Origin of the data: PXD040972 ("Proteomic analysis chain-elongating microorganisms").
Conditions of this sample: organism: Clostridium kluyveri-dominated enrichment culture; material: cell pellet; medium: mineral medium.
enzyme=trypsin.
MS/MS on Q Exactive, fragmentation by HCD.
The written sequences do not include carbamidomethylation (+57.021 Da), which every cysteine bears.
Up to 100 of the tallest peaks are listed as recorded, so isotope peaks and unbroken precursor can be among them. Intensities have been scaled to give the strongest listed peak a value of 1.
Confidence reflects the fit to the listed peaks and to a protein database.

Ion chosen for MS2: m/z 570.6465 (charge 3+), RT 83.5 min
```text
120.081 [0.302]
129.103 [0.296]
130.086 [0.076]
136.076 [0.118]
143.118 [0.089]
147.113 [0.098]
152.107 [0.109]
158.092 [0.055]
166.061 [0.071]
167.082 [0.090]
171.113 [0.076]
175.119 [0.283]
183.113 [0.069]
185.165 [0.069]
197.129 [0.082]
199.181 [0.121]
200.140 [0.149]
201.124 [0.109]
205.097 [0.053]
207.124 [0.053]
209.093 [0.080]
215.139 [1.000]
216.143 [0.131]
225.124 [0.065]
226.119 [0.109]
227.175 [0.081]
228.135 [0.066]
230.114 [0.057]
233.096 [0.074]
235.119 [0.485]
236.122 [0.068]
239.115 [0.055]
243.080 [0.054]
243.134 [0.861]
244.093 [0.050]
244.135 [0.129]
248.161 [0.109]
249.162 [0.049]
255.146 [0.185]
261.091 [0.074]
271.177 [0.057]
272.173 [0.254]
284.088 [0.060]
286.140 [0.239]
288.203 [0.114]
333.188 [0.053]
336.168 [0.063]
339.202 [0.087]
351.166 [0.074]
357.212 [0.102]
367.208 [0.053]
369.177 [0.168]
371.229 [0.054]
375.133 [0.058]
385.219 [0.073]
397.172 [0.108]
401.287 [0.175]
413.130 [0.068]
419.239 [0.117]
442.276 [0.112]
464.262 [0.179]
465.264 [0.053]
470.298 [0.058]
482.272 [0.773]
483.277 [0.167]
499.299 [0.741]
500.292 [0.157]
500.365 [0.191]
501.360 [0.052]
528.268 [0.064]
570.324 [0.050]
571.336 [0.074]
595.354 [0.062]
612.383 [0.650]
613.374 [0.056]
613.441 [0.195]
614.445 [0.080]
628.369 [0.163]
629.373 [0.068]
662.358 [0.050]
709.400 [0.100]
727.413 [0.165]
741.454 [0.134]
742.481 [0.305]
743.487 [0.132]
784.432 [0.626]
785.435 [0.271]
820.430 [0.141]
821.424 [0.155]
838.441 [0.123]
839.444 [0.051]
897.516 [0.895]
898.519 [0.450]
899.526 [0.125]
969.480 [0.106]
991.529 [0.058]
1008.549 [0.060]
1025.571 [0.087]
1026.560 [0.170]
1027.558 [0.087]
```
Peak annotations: 129.10 -> y1-H2O; 130.09 -> y1-NH3; 147.11 -> y1; 226.12 -> b2-H2O; 248.16 -> y2; 339.20 -> b3-H2O; 357.21 -> b3; 367.21 -> y3-H2O; 371.23 -> b7(2+); 385.22 -> y3; 464.26 -> y4-H2O; 465.26 -> y4-H2O M+1; 470.30 -> b4; 482.27 -> y4; 483.28 -> y4 M+1; 595.35 -> y5; 628.37 -> b6; 629.37 -> b6 M+1; 709.40 -> y6; 741.45 -> b7; 820.43 -> y7-H2O; 821.42 -> y7-NH3; 838.44 -> y7; 839.44 -> y7 M+1; 969.48 -> y8
Plausible peptides:
- DKLITGLMENIPHTK (0.99)
Mods: none
Chemical formula: C75H128N20O23S
Calculated monoisotopic mass: 1708.9182 Da
Matched intensity: 21%
Bond coverage: 11 of 14
Order taken from the database: D1-L3, T5-G6
Probable co-eluting peptide: LELGDIGGIPR [z=2] - 175.12 -> y1; 243.13 -> b2; 272.17 -> y2; 442.28 -> y4; 499.30 -> y5; 528.27 -> b5; 612.38 -> y6; 727.41 -> y7; 784.43 -> y8; 897.52 -> y9; 1026.56 -> y10